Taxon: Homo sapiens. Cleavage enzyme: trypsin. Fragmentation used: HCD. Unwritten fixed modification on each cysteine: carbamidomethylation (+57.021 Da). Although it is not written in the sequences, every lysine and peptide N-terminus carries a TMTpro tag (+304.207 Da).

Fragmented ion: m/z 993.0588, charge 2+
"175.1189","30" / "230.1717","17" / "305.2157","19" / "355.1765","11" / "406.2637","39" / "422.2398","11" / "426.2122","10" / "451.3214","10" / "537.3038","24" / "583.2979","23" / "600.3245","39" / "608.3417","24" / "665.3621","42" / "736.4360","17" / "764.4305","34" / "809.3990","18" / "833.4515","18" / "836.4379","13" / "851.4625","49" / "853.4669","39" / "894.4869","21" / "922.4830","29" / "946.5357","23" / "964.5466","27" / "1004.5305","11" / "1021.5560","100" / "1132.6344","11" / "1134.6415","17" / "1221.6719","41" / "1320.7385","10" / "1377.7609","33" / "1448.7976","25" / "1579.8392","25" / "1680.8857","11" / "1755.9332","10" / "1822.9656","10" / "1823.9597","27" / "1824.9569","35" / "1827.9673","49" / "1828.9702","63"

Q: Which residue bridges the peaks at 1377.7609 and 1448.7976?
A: The interval measures 71.0367 and matches alanine (A), residue mass 71.0371.

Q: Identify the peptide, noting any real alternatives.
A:
- TMAGVSLPAPGVPAWAR 90%

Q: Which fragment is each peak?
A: {"1021.5560": "y10", "851.4625": "b6", "665.3621": "b4", "1221.6719": "y12", "406.2637": "b1", "600.3245": "y5", "853.4669": "y8", "764.4305": "b5", "1377.7609": "y14", "175.1189": "y1", "964.5466": "b7", "1448.7976": "y15", "1579.8392": "y16", "608.3417": "b3", "537.3038": "b2", "583.2979": "y5-NH3", "946.5357": "b7-H2O", "305.2157": "cleaved tag", "833.4515": "b6-H2O", "1134.6415": "y11", "736.4360": "a5", "836.4379": "y8-NH3", "1132.6344": "b9", "422.2398": "PAPGV internal", "355.1765": "PAW internal", "1004.5305": "y10-NH3", "1320.7385": "y13", "426.2122": "PAWA internal"}

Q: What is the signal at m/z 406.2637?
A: The ion b1 gives the peak at m/z 406.2637; it corresponds to the first residue (T), charge 1+.